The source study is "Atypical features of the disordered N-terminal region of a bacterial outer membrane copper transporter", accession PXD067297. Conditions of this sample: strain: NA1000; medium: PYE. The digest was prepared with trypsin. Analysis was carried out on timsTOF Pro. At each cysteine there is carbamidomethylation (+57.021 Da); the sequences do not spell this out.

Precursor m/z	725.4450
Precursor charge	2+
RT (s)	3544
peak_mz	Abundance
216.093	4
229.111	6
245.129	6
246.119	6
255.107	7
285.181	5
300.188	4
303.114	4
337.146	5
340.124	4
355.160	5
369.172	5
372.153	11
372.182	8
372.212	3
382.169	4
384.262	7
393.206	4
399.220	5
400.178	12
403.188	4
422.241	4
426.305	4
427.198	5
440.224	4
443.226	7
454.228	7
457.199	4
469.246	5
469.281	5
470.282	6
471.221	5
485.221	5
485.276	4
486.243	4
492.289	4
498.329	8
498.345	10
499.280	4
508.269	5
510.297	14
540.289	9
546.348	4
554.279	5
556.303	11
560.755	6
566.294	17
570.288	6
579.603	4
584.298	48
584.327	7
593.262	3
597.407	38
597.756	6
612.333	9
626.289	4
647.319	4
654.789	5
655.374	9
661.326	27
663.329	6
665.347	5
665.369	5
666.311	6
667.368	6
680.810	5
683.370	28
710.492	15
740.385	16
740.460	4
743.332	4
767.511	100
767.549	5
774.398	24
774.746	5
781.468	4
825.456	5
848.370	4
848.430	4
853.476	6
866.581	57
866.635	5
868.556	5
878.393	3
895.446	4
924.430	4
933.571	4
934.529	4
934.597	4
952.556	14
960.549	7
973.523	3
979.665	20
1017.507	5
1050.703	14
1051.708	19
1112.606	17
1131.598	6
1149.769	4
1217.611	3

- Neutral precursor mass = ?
  A neutral mass of 1448.875 Da follows from (m/z − 1.00728) × 2.

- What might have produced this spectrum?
  1. GDGAVALVGLVPLLR 99%

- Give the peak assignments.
  498.35 y4; 597.41 y5; 710.49 y6; 767.51 y7; 384.26 y7²⁺; 866.58 y8; 979.67 y9; 1050.70 y10; 1149.77 y11; 400.18 b5; 471.22 b6; 584.30 b7; 683.37 b8; 740.39 b9; 853.48 b10; 382.17 b5-H2O; 566.29 b7-H2O; 934.53 b11-H2O; 443.23 a6; 655.37 a8

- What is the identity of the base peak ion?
  The annotation at m/z 767.511 is y7, which stands for the last 7 residues (GLVPLLR), charge 1+.

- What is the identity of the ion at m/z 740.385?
  m/z 740.385, ion b9, the first 9 residues (GDGAVALVG), charge 1+.

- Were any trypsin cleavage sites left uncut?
  No missed cleavages.